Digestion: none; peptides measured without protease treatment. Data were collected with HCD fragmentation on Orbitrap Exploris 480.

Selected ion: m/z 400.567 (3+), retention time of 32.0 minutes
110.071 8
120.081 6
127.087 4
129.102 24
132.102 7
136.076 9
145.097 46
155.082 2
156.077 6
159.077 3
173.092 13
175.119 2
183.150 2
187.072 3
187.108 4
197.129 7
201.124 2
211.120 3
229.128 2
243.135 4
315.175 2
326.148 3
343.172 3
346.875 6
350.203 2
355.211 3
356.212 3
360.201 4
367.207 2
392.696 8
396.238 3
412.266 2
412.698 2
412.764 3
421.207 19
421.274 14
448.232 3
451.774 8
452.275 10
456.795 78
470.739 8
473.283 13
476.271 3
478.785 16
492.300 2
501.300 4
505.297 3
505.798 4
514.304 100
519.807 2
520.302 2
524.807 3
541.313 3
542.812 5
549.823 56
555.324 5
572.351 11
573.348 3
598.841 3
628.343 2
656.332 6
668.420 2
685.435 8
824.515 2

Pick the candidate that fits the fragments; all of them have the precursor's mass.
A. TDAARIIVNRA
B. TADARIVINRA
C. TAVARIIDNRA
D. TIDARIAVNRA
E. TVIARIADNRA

B, namely TADARIVINRA. A count of matched b and y ions gives 8 for A, 10 for B, 4 for C, 2 for D and 3 for E.

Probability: 0.99
Ion assignments: 360.201 (y3); 473.283 (y4); 572.351 (y5); 685.435 (y6); 421.274 (y7^2+); 456.795 (y8^2+); 514.304 (y9^2+); 549.823 (y10^2+); 173.092 (b2); 628.343 (b6); 229.128 (y2-NH3); 343.172 (y3-NH3); 555.324 (y5-NH3); 824.515 (y7-NH3); 412.764 (y7-NH3^2+); 505.297 (y9-H2O^2+); 541.313 (y10-NH3^2+); 155.082 (b2-H2O); 145.097 (a2); 159.077 (int. AD-CO); 187.072 (int. AD); 505.798 (y9-H2O^2+ M+1)